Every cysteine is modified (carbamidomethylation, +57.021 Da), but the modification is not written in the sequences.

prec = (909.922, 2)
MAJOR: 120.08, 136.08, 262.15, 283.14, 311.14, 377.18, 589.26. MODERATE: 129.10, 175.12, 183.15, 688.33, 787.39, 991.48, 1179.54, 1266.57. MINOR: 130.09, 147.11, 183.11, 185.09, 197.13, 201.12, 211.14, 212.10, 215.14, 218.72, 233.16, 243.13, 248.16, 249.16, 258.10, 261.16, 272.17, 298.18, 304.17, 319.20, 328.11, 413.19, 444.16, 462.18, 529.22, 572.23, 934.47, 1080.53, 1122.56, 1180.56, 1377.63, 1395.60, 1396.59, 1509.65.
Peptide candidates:
#1 YFIESGMGFVVPDDSR: confident, 99%
Monoisotopic mass: 1817.8294 Da
Bond coverage: 12 of 15
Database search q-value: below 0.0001
Protein match: Ribonuclease R (rnr, B4F273)
Location: 156-171
Taxon: Proteus mirabilis
Stretches of unproven order: Y1-F2, G6-M7, P12-D13
Annotation:
y1: 175.12
y2: 262.15
y3: 377.18
y5: 589.26
y6: 688.33
y7: 787.39
y8: 934.47
y9: 991.48
y11: 1179.54
y12: 1266.57
y13: 1395.60
b2: 311.14
y5-NH3: 572.23
y13-H2O: 1377.63
a2: 283.14
internal-VP: 197.13
internal-IE-CO: 215.14
internal-FI-CO: 233.16
internal-IE: 243.13
internal-FI: 261.16
internal-GFV: 304.17
internal-PDD: 328.11
Imm-F: 120.08
Imm-Y: 136.08
y13 isotope: 1396.59

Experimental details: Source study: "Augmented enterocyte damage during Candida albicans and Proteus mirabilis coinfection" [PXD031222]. Organisms in this study: Candida albicans and Proteus mirabilis HI4320. Recorded for this sample: strain: HI4320; medium: KBM cell culture medium; treatment: none (unconditioned medium); time: 5 h. The peptides come from proteins digested with trypsin. For these measurements the instrument was Q Exactive HF.